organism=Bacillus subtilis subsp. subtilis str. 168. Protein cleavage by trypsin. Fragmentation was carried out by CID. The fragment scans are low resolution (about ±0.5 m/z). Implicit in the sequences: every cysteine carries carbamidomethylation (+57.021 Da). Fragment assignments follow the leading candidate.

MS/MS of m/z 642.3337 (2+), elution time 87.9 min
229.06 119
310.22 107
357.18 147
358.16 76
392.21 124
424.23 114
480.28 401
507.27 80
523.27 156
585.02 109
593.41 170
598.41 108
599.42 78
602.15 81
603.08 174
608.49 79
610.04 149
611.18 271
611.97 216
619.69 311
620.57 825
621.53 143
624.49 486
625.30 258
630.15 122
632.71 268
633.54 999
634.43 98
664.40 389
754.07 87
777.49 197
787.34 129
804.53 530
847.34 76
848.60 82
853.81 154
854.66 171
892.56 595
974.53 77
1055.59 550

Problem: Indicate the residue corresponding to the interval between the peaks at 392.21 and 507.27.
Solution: That is a gap of 115.06, so it matches aspartate (D) (residue mass 115.03).

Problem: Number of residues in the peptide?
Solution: Its length is 11 residues.

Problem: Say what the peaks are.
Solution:
229.06  b2
310.22  y2
392.21  b3
480.28  y4
507.27  b4
593.41  y5
633.54  parent-H2O(2+)
664.40  y6
777.49  y7
787.34  b7-NH3
804.53  b7
892.56  y8
974.53  b9
1055.59  y9

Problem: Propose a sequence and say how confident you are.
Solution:
  NNYDIAIGLYK, probability 99%

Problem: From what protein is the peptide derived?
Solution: Regulatory protein RapG (rapG, O32294), residues 102 to 112.

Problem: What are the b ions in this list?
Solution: b2, b3, b4, b7 and b9.

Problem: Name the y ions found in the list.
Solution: y2, y4, y5, y6, y7, y8 and y9.

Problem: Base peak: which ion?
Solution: The identity of the m/z 633.54 peak is parent-H2O(2+): the whole peptide after loss of water.